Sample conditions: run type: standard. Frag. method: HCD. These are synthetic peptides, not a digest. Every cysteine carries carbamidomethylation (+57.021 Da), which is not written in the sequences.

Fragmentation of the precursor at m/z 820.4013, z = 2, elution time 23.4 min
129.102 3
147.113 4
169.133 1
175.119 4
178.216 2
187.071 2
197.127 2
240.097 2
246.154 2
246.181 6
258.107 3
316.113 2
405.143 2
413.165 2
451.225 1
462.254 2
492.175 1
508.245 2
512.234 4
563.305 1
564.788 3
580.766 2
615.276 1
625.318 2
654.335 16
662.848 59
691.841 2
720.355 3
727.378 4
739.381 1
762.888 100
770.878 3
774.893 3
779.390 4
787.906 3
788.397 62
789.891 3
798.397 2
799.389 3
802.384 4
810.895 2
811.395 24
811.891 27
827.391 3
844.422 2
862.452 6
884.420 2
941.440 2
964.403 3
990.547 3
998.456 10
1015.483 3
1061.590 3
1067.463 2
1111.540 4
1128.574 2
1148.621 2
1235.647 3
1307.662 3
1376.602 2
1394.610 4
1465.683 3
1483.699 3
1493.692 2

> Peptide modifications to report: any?
No modification to report.

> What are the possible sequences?
DAEPVLGGGPGGACRAR (secure)

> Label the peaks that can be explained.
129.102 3 unknown
147.113 4 unknown
169.133 1 int. PV-CO
175.119 4 y1
178.216 2 unknown
187.071 2 b2
197.127 2 int. PV
240.097 2 unknown
246.154 2 y2
246.181 6 unknown
258.107 3 unknown
316.113 2 b3
405.143 2 unknown
413.165 2 b4
451.225 1 y9++
462.254 2 unknown
492.175 1 unknown
508.245 2 y11++
512.234 4 b5
563.305 1 unknown
564.788 3 y12++
580.766 2 unknown
615.276 1 unknown
625.318 2 b6
654.335 16 y14-NH3++
662.848 59 y14++
691.841 2 unknown
720.355 3 unknown
727.378 4 y15++
739.381 1 unknown
762.888 100 y16++
770.878 3 unknown
774.893 3 unknown
779.390 4 unknown
787.906 3 unknown
788.397 62 unknown
789.891 3 unknown
798.397 2 unknown
799.389 3 unknown
802.384 4 unknown
810.895 2 unknown
811.395 24 prec-H2O++
811.891 27 prec-NH3++
827.391 3 y8-NH3
844.422 2 y8
862.452 6 unknown
884.420 2 y9-NH3
941.440 2 y10-NH3
964.403 3 unknown
990.547 3 unknown
998.456 10 y11-NH3
1015.483 3 y11
1061.590 3 unknown
1067.463 2 unknown
1111.540 4 y12-NH3
1128.574 2 y12
1148.621 2 unknown
1235.647 3 unknown
1307.662 3 y14-NH3
1376.602 2 unknown
1394.610 4 unknown
1465.683 3 b16
1483.699 3 unknown
1493.692 2 unknown

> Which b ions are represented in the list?
b2, b3, b4, b5, b6 and b16.

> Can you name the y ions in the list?
y1, y2, y8, y9, y11, y12, y14, y15 and y16.

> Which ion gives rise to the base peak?
mz=762.888; ion=y16++; description=the last 16 residues (AEPVLGGGPGGACRAR), charge 2+